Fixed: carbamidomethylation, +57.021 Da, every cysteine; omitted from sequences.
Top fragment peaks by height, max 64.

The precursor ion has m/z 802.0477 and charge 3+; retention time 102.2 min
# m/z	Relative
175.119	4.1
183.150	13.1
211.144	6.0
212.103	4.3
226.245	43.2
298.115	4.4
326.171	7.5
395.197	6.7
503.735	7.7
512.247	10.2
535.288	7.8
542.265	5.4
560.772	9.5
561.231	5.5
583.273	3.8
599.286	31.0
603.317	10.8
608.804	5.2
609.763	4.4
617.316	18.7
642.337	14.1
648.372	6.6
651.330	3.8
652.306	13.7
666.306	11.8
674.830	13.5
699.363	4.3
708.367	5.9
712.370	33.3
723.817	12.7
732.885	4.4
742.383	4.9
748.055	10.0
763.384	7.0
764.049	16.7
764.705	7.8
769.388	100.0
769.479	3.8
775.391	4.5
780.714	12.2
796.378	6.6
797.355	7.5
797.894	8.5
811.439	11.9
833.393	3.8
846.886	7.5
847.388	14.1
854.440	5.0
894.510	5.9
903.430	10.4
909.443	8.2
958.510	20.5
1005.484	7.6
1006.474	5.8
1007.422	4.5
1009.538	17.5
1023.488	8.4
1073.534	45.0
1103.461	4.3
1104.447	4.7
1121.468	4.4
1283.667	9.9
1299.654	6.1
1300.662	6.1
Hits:
- GGS[Phospho]GGPKEEKNPIDFVLGFM[Oxidation]TK	0.99
Modifications: phosphorylation on S3 and oxidation on M20 | Formula: C103H163N26O36PS | Calculated mass: 2403.1182 Da | Matched intensity: 78% | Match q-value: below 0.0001
Annotated peaks: 183.150 [internal-PI-CO], 211.144 [internal-PI], 212.103 [internal-NP], 298.115 [b(5)-H3PO4], 326.171 [internal-PID], 395.197 [y(3)], 512.247 [b(11)-H3PO4²⁺], 535.288 [y(5)-CH4SO], 542.265 [y(4)], 560.772 [b(12)-H3PO4²⁺], 561.231 [b(11)²⁺], 599.286 [y(5)], 609.763 [b(12)²⁺], 617.316 [b(13)-H3PO4²⁺], 642.337 [y(11)²⁺], 648.372 [y(6)-CH4SO], 652.306 [b(8)-H3PO4], 666.306 [b(13)²⁺], 674.830 [b(14)-H3PO4²⁺], 699.363 [y(12)²⁺], 708.367 [y(19)³⁺], 712.370 [y(6)], 723.817 [b(14)²⁺], 769.388 [p-H3PO4³⁺], 780.714 [p-CH4SO³⁺], 796.378 [p-NH3³⁺], 797.355 [b(15)²⁺], 797.894 [b(16)-H3PO4²⁺], 811.439 [y(7)], 846.886 [b(16)²⁺], 847.388 [b(16)²⁺ isotope], 854.440 [b(17)-H3PO4²⁺], 894.510 [y(8)-CH4SO], 903.430 [b(17)²⁺], 909.443 [b(10)-H3PO4], 958.510 [y(8)], 1005.484 [b(19)²⁺], 1007.422 [b(10)], 1009.538 [y(9)-CH4SO], 1023.488 [b(11)-H3PO4], 1073.534 [y(9)], 1103.461 [b(11)-H2O], 1104.447 [b(11)-NH3], 1121.468 [b(11)], 1283.667 [y(11)]

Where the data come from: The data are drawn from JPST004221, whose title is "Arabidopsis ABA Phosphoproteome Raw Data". Material from Arabidopsis thaliana was analysed. The study tracks how the Arabidopsis phosphoproteome responds to abscisic acid over time in shoots and roots. Two-week-old wild-type Col-0 seedlings were treated with 50 µM ABA for 0, 15, 30 and 90 min, with three independent biological replicates per condition. Recorded for this sample: strain: Col-0; genotype: wild type; material: shoot; treatment: abscisic acid (ABA); dose: 50 µM; time: 90 min; extract: phosphopeptide enrichment (HAMMOC). The digest was prepared with trypsin. Instrument: Q Exactive; fragmentation: HCD.